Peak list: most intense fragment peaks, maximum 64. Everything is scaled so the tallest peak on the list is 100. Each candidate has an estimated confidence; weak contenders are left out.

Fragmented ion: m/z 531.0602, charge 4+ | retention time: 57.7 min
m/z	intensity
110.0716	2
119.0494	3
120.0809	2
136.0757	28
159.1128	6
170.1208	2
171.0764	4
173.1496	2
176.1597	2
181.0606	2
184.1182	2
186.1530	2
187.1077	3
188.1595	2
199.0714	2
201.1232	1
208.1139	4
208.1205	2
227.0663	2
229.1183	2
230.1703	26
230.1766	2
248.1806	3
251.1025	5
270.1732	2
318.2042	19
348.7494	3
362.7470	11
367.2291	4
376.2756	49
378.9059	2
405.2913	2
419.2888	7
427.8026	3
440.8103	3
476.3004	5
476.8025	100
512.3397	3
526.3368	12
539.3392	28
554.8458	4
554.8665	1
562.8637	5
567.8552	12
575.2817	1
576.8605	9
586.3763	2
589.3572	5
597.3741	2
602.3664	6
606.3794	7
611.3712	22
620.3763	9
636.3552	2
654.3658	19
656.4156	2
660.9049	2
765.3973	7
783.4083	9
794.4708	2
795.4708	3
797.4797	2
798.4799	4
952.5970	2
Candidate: [TMT6plex]-HK[TMT6plex]LDVTSVEDYK[TMT6plex]
Confidence: 99%
Monoisotopic mass: 2120.2086 Da; Bonds covered: 11 of 11; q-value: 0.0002; Protein match: T-complex protein 1 subunit epsilon (CCT5, P48643); Residues: 264-275; Species: Homo sapiens; Observed mass: 2120.212 Da; Order not shown by the fragments: none
Explained peaks: 110.0716: immonium H | 136.0757: immonium Y | 159.1128: internal SV-CO | 184.1182: b1²⁺ | 187.1077: internal SV | 201.1232: internal VT | 229.1183: internal LD | 230.1703: intact tag | 270.1732: y2²⁺ | 318.2042: b4³⁺ | 362.7470: b2²⁺ | 367.2291: b1 | 376.2756: y1 | 419.2888: b3²⁺ | 476.8025: b4²⁺ | 526.3368: b5²⁺ | 539.3392: y2 | 567.8552: b6-H2O²⁺ | 576.8605: b6²⁺ | 586.3763: internal K[TMT6plex]LD | 611.3712: b7-H2O²⁺ | 620.3763: b7²⁺ | 636.3552: y3-H2O | 654.3658: y3 | 660.9049: b8-H2O²⁺ | 765.3973: y4-H2O | 783.4083: y4 | 952.5970: b4

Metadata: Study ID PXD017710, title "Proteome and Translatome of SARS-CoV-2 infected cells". Organism: Homo sapiens. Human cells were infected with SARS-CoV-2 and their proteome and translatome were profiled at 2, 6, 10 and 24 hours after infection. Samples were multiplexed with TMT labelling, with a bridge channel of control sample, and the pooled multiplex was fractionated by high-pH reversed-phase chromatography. Sample details: run type: fraction series; material: cells; fraction: 5. Enzyme used for proteolysis: trypsin. Run on Q Exactive HF, fragmented with HCD.